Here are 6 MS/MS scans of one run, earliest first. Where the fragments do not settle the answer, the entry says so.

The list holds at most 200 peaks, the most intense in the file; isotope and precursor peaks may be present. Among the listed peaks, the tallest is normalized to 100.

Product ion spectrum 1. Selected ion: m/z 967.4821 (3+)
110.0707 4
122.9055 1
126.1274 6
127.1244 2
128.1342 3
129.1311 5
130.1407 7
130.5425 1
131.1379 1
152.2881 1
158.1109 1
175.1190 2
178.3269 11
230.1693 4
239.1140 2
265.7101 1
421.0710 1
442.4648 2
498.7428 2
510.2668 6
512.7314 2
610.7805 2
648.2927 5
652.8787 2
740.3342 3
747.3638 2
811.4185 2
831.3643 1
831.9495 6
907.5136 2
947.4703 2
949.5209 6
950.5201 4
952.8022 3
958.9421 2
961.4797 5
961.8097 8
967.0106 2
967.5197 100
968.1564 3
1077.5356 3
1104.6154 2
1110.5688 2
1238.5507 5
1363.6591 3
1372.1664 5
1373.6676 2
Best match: HTTERDFHVDEQTTVK(+229.16)VPMMNR (confidence 0.90)
Explained intensity: 35%
Protein match: Alpha-1-antiproteinase (SERPINA1, P34955)
Matched peaks:
imm. H 110.0707
reporter 126.1274
reporter 127.1244
reporter 128.1342
reporter 129.1311
reporter 130.1407
reporter 131.1379
y1 175.1190
tag ion 230.1693
b2 239.1140
b8^2 512.7314
b10-H2O^2 610.7805
y5 648.2927
y9^2 652.8787
b6 740.3342
y6 747.3638
y12^2 831.9495
p-H2O^3 961.4797
p-H2O^3+i 961.8097
b16^2 1077.5356
y7 1104.6154
b10 1238.5507
b21^2 1363.6591
y21-NH3^2 1373.6676

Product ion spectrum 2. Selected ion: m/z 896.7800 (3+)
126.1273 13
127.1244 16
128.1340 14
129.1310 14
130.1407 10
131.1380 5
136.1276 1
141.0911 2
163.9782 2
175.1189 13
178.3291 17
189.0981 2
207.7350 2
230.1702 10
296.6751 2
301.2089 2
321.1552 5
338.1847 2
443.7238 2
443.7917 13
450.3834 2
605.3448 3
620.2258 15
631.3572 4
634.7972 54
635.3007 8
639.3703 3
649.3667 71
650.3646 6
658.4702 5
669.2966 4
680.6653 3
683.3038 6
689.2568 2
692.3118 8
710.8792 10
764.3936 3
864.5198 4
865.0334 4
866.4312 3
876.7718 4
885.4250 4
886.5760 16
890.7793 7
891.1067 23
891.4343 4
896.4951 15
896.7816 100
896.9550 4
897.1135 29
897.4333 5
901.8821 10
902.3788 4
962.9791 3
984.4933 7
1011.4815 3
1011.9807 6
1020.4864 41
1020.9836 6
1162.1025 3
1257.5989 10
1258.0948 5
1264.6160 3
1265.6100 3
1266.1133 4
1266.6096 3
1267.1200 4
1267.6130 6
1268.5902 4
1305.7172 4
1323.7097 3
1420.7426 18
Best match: (+229.16)-AK(+229.16)IDMSSNN(+0.98)GC(+57.02)MRDPTLYR (confidence 0.99)
Explained intensity: 80%
Protein match: Bifunctional glutamate/proline--tRNA ligase (EPRS1, P07814)
Matched peaks:
reporter 126.1273
reporter 127.1244
reporter 128.1340
reporter 129.1310
reporter 130.1407
reporter 131.1380
y1 175.1189
tag ion 230.1702
b1 301.2089
y2-NH3 321.1552
y2 338.1847
b4^2 443.7917
y5-H2O 631.3572
y10^2 634.7972
y10^2+i 635.3007
y5 649.3667
y5+i 650.3646
b2 658.4702
y11-H2O^2 683.3038
y11^2 692.3118
b9^2 710.8792
y6 764.3936
b4 886.5760
p-H2O^3 890.7793
p-NH3^3 891.1067
p-NH3^3+i 891.4343
p^3 896.7816
p^3+i 897.1135
y15^2 901.8821
y15^2+i 902.3788
b13^2 962.9791
b14-H2O^2 1011.4815
b14-NH3^2 1011.9807
b14^2 1020.4864
b14^2+i 1020.9836
b18^2 1257.5989
b18^2+i 1258.0948
y10 1268.5902
b8 1305.7172
b9 1420.7426

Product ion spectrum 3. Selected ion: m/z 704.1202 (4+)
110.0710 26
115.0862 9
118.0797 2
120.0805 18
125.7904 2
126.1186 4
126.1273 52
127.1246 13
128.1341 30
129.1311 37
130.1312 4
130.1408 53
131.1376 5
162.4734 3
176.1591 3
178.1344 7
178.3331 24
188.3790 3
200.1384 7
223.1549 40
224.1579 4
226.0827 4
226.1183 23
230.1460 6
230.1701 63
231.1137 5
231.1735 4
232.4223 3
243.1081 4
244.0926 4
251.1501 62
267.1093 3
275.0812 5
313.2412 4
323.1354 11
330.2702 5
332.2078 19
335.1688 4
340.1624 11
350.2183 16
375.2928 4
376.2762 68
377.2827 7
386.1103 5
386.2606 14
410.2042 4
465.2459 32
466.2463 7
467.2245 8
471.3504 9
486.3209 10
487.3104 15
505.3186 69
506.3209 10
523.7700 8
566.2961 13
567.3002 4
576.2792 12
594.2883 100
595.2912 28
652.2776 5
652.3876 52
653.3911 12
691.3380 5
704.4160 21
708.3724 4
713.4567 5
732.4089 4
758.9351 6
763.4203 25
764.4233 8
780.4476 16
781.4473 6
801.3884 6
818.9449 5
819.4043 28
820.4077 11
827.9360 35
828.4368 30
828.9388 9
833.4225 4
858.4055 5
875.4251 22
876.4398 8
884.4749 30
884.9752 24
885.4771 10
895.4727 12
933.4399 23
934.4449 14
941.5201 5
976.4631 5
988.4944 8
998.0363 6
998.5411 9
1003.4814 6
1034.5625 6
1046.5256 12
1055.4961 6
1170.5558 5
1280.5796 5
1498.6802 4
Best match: HLVDEPQNLIK(+229.16)QNC(+57.02)DQFEK(+229.16) (confidence 0.99)
Explained intensity: 84%
Protein match: Albumin (ALB, P02769)
Matched peaks:
imm. H 110.0710
imm. F 120.0805
reporter 126.1186
reporter 126.1273
reporter 127.1246
reporter 128.1341
reporter 129.1311
reporter 130.1312
reporter 130.1408
reporter 131.1376
a2 223.1549
a2+i 224.1579
internal PQ 226.1183
tag ion 230.1701
tag ion+i 231.1735
internal QN 243.1081
internal DQ 244.0926
b2 251.1501
internal NC(+57.02) 275.0812
b3-H2O 332.2078
internal PQN 340.1624
b3 350.2183
y1 376.2762
y1+i 377.2827
b7^2 410.2042
b4 465.2459
b4+i 466.2463
b8^2 467.2245
internal IK(+229.16) 471.3504
internal K(+229.16)Q 486.3209
y2-H2O 487.3104
y2 505.3186
y2+i 506.3209
b9^2 523.7700
a5 566.2961
a5+i 567.3002
b5-H2O 576.2792
b5 594.2883
b5+i 595.2912
y3 652.3876
y3+i 653.3911
b6 691.3380
b11^2 758.9351
y4-NH3 763.4203
y4-NH3+i 764.4233
y4 780.4476
y4+i 781.4473
b7-H2O 801.3884
b7 819.4043
b7+i 820.4077
y9^2 827.9360
y9^2+i 828.4368
y9^2+2i 828.9388
y10^2 884.4749
y10^2+i 884.9752
y10^2+2i 885.4771
y5 895.4727
b8 933.4399
b8+i 934.4449
y12^2 998.0363
y12^2+i 998.5411
b9 1046.5256
y6 1055.4961
y8-NH3 1280.5796

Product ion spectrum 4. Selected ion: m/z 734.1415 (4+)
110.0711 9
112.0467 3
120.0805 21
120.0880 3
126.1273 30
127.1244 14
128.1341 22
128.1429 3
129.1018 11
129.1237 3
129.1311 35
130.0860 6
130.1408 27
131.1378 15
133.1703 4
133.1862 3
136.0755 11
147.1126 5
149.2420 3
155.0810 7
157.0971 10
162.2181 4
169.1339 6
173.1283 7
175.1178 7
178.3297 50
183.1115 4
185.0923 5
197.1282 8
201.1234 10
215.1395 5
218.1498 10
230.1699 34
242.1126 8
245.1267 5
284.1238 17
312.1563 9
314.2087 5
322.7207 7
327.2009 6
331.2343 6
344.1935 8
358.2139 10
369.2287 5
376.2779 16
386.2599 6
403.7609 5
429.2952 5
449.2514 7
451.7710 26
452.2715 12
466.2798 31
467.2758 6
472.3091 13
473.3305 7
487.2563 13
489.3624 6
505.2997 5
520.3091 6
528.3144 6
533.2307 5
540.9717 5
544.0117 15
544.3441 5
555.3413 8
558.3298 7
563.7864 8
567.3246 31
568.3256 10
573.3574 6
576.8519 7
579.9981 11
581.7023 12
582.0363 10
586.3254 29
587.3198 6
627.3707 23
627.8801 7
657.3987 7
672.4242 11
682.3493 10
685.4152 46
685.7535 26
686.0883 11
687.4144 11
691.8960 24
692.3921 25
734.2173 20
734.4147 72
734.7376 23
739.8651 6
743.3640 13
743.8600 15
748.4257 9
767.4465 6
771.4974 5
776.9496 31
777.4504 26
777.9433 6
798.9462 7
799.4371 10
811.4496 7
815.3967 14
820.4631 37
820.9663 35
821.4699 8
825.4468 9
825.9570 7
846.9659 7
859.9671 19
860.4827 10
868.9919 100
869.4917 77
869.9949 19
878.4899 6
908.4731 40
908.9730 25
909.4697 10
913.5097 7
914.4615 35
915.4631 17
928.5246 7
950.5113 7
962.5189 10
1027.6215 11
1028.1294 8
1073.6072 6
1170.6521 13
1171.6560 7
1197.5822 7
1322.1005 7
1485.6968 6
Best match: VPFLEVNDPGEPSGLETLK(+229.16)DTPPPR (confidence 0.99)
Explained intensity: 49%
Protein match: Sulfotransferase 1A3 (SULT1A3, P0DMM9)
Matched peaks:
imm. F 120.0805
reporter 126.1273
reporter 127.1244
reporter 128.1341
reporter 128.1429
reporter 129.1311
reporter 130.1408
reporter 131.1378
a2 169.1339
y1 175.1178
b2 197.1282
tag ion 230.1699
internal PSG 242.1126
internal PGE 284.1238
b3 344.1935
internal PFL 358.2139
y3 369.2287
y4-NH3 449.2514
y4 466.2798
internal PFLE 487.2563
y7^2 520.3091
a5 558.3298
y5 567.3246
y5+i 568.3256
y8^2 576.8519
b5 586.3254
y9^2 627.3707
y6 682.3493
y10^2 691.8960
y10^2+i 692.3921
y12^2 776.9496
y12^2+i 777.4504
b7 799.4371
y13-H2O^2 811.4496
y13^2 820.4631
y13^2+i 820.9663
y13^2+2i 821.4699
y14-NH3^2 860.4827
y14^2 868.9919
y14^2+i 869.4917
y14^2+2i 869.9949
b8 914.4615
b8+i 915.4631
b11 1197.5822

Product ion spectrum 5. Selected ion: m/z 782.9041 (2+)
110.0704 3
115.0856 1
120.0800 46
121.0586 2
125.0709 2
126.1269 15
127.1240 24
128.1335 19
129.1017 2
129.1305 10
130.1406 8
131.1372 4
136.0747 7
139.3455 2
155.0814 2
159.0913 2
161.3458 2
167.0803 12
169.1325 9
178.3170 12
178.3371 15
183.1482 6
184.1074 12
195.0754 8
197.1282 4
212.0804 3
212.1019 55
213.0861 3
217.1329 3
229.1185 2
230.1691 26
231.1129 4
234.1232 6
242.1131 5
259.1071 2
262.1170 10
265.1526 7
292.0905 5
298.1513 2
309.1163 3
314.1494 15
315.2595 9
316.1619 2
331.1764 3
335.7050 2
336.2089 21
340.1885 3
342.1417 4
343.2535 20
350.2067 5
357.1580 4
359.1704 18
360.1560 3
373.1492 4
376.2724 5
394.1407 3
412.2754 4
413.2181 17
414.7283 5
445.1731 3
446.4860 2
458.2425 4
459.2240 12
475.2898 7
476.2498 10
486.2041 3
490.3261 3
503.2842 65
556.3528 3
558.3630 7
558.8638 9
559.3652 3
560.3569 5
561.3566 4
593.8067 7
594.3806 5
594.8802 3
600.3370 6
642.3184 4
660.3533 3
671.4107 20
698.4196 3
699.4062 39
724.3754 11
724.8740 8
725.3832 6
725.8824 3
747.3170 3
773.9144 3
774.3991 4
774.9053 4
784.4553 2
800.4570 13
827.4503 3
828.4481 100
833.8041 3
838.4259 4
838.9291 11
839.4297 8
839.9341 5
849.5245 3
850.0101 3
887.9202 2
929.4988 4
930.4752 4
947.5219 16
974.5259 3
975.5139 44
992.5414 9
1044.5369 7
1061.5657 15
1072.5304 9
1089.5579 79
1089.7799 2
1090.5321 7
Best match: (+229.16)-IC(+57.02)PVEFNPNFV (confidence 0.99)
Explained intensity: 66%
Protein match: Multifunctional methyltransferase subunit TRM112-like protein (TRMT112, Q9UI30)
Termini: one end was not made by the enzyme
Matched peaks:
imm. F 120.0800
reporter 126.1269
reporter 127.1240
reporter 128.1335
reporter 129.1305
reporter 130.1406
reporter 131.1372
internal PV-CO 169.1325
internal NP-CO 184.1074
internal PV 197.1282
internal NP 212.1019
internal VE 229.1185
tag ion 230.1691
internal FN-CO 234.1232
internal FN 262.1170
y2 265.1526
a1 315.2595
b1 343.2535
internal C(+57.02)PV 357.1580
internal FNP 359.1704
y4-H2O 458.2425
y4-NH3 459.2240
a2 475.2898
y4 476.2498
internal C(+57.02)PVE 486.2041
b2 503.2842
b3 600.3370
a4 671.4107
b4 699.4062
a5 800.4570
b5 828.4481
a6 947.5219
b6 975.5139
a7 1061.5657
b7-NH3 1072.5304
b7 1089.5579

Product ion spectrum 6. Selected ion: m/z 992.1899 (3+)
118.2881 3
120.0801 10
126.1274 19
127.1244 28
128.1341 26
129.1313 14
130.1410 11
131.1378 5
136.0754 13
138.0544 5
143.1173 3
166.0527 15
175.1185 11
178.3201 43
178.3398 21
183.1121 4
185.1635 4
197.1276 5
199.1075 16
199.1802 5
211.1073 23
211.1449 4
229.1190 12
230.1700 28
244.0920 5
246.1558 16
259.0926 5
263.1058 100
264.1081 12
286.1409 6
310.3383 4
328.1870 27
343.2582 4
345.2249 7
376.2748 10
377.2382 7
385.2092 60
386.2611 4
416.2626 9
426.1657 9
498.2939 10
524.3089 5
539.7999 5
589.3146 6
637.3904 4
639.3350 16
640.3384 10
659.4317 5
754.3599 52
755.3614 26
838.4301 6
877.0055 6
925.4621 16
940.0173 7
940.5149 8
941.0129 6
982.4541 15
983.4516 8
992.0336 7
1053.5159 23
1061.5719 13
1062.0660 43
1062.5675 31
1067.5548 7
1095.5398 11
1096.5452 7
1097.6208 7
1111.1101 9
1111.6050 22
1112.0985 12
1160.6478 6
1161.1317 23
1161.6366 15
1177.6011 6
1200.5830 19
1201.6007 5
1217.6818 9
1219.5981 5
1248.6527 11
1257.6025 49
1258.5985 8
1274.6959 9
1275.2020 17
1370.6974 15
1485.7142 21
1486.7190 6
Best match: (+229.16)-FFDDPMLLELAK(+229.16)QDVVLNYPM(+15.99) as its M+2 isotope (confidence 0.75); (+229.16)-FFDDPMLLELAK(+229.16)QDVVLN(+0.98)YPM(+15.99) as its M+1 isotope (confidence 0.25)
Either deamidation, or the instrument picked a heavier isotope.
Protein match: 116 kDa U5 small nuclear ribonucleoprotein component (EFTUD2, Q15029)
Matched peaks (first sequence):
imm. F 120.0801
reporter 126.1274
reporter 127.1244
reporter 128.1341
reporter 129.1313
reporter 130.1410
reporter 131.1378
imm. Y 136.0754
y1 166.0527
y2-CH4SO 199.1075
tag ion 230.1700
y2 263.1058
y2+i 264.1081
b1 377.2382
y3 426.1657
b2 524.3089
b3 639.3350
b3+i 640.3384
b4 754.3599
b4+i 755.3614
b12^2 940.0173
b12^2+i 940.5149
b12^2+2i 941.0129
b6 982.4541
b6+i 983.4516
b14^2 1061.5719
b14^2+i 1062.0660
b14^2+2i 1062.5675
b7 1095.5398
b7+i 1096.5452
b15^2 1111.1101
b15^2+i 1111.6050
b15^2+2i 1112.0985
b16^2 1160.6478

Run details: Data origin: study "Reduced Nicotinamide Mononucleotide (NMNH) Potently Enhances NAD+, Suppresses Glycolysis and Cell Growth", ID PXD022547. Sample organism: Homo sapiens. Proteins extracted in 8 M urea, reduced, alkylated, trypsin digested 14 h, TMT sixplex labelled, pooled, desalted, HPLC fractionated; nano-LC-MS/MS on Orbitrap Fusion Lumos in data-dependent acquisition. Sample conditions: material: cultured cells. The protease here was trypsin. Fragmentation by HCD; spectra measured on Orbitrap Fusion Lumos.